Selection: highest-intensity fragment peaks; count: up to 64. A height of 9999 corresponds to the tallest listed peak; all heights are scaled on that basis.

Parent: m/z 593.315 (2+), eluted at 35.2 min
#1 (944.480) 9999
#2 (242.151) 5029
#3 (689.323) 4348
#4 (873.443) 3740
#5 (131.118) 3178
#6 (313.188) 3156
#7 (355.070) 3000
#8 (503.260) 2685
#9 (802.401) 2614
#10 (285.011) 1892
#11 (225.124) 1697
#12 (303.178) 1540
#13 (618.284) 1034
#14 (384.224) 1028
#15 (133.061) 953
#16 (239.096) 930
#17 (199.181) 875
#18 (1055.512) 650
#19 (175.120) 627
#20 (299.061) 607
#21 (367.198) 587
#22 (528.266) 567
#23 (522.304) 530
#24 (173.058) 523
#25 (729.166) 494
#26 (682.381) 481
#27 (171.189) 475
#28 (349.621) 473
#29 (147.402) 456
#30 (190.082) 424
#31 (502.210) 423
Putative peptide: LQAAIADAEQR
Chance of being right: 0.99
Mods: none
Chemical formula: C49H84N16O18
Monoisotopic mass: 1184.6149 Da
Intensity explained: 71%
Backbone bonds with an ion: 8 of 10
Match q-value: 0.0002
Precursor neutral mass: 1184.615 Da
Specificity: one end was not made by the enzyme
Residues the ladder does not order: L1-Q2, A8-E9
Fragment ions:
  175.120 y1
  303.178 y2
  503.260 y4
  618.284 y5
  689.323 y6
  802.401 y7
  873.443 y8
  944.480 y9
  242.151 b2
  313.188 b3
  384.224 b4
  1055.512 y10-NH3
  528.266 y10-NH3²⁺
  225.124 b2-NH3
  367.198 b4-NH3

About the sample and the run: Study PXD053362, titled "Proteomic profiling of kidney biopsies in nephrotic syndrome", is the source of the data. The sample was sourced from Homo sapiens. Kidney biopsies from children and adults with idiopathic nephrotic syndrome, classified as minimal change disease or focal segmental glomerulosclerosis across three age groups, were laser-microdissected into glomeruli and tubulointerstitium and analysed by label-free proteomics. The aim was to find proteomic patterns related to histological pattern and age. Protease: trypsin. Instrument and fragmentation method: Orbitrap Exploris 480, HCD.